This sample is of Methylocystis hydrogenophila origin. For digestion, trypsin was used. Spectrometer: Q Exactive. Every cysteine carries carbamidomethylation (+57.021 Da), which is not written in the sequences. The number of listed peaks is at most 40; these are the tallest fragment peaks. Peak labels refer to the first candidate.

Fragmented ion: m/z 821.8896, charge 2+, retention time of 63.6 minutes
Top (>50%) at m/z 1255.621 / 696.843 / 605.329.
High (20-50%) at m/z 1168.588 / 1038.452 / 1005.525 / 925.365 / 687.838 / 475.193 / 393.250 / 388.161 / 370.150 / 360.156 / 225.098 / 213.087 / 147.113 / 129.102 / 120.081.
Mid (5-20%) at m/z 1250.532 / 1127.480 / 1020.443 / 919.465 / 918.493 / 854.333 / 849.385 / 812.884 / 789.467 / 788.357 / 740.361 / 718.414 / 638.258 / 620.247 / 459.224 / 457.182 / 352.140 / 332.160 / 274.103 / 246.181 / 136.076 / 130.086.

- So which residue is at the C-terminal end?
  Lysine (K)

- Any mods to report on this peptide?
  None to report.

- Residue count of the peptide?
  It contains 14 residues.

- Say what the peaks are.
  120.08 is imm F, 129.10 is y1-H2O, 130.09 is y1-NH3, 136.08 is imm Y, 147.11 is y1, 213.09 is PD internal, 225.10 is SH internal, 246.18 is y2, 360.16 is PDF internal, 370.15 is b3-H2O, 388.16 is b3, 393.25 is y3, 457.18 is b4-H2O, 459.22 is PDFV internal, 475.19 is b4, 605.33 is y5, 620.25 is b5-H2O, 638.26 is b5, 687.84 is y12-H2O 2+, 696.84 is y12 2+, 718.41 is y6, 740.36 is y13 2+, 812.88 is precursor-H2O 2+, 854.33 is b7, 918.49 is y8, 925.37 is b8, 1005.53 is y9, 1020.44 is b9-H2O, 1038.45 is b9, 1168.59 is y10, 1250.53 is b11, 1255.62 is y11

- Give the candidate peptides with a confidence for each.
  1. YSHSYSEALPDFVK, probability 99%